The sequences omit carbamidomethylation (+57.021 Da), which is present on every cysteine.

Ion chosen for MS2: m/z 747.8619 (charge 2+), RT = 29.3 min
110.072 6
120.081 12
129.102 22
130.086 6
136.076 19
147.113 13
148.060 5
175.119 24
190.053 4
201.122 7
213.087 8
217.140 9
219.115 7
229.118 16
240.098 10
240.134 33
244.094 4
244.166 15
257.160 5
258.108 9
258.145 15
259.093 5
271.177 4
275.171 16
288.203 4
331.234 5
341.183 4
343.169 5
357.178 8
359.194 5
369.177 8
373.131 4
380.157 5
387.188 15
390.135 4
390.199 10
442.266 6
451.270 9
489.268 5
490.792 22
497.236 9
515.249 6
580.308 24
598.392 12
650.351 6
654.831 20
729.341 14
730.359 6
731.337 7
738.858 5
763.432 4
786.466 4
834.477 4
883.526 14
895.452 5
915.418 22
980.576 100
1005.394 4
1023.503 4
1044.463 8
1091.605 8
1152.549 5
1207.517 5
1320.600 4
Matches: {"ADREQSIDEYLR": "99%"}
Modified residues: none; Molecular formula: C62H99N19O24; Calculated monoisotopic mass: 1493.7110 Da; Mass error: -1.2 ppm; Measured neutral mass: 1493.709 Da
Annotated peaks:
  175.119 y1+
  288.203 y2+
  451.270 y3+
  580.308 y4+
  895.452 y7+
  1023.503 y8+
  1152.549 y9+
  654.831 y10++
  343.169 b3+
  915.418 b8+
  1044.463 b9+
  1207.517 b10+
  1320.600 b11+
  271.177 y2-NH3+
  738.858 parent-H2O++
  136.076 immonium Y
Likely also present: GTVEQPPSTPAVLAK (2+), giving y1+ 147.113, b3+ 258.145, y3+ 331.234, b4+ 387.188, b5+ 515.249, y6+ 598.392, y8+ 786.466, y9+ 883.526, y10+ 980.576

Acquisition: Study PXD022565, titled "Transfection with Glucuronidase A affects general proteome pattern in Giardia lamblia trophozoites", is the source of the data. The sample under study is from Giardia duodenalis assemblage B. Trophozoite pellets lysed in 8 M urea, reduced, alkylated, acetone precipitated, trypsin digested; 500 ng injected in triplicate on EASY-nLC 1000 C18 60 min gradient, Q Exactive HF, top-15 data-dependent acquisition. Conditions of this sample: strain: WBC6; material: trophozoites; genotype: wild type (untransfected); medium: modified TYI-S-33. Proteins were cut into peptides with trypsin. The fragmentation method was HCD, and the measurements were made on Q Exactive HF.